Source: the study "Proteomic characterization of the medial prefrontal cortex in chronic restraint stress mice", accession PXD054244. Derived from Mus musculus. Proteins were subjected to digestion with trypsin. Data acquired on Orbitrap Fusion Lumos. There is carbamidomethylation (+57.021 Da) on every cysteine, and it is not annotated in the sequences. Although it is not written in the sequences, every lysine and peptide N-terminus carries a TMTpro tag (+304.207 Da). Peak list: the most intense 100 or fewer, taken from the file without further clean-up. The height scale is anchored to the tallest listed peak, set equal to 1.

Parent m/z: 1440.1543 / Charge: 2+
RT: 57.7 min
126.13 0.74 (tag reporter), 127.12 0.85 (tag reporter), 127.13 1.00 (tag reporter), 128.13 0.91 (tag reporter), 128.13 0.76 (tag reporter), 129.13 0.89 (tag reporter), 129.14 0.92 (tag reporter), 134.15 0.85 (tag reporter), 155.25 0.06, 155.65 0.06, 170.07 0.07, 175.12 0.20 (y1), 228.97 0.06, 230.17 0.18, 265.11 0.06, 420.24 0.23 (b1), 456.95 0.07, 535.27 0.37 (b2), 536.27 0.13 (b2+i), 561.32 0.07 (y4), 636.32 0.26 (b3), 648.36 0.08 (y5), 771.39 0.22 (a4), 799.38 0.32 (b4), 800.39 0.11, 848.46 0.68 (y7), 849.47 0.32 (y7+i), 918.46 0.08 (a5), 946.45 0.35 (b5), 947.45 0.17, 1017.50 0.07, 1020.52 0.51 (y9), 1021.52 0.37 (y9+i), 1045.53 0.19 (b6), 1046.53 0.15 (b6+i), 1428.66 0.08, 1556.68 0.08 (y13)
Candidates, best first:
* DDTYFVYDEYEDGDLSSWISR 0.99
Modified residues: only the fixed ones | Protein: Protein disulfide-isomerase TMX3 (Tmx3, Q8BXZ1) | Location: 208-228 | Organism: Mus musculus | Neutral mass: 2878.294 Da | Order not shown by the fragments: Y7-D8, E9-D12, G13-D14, L15-S16, W18-S20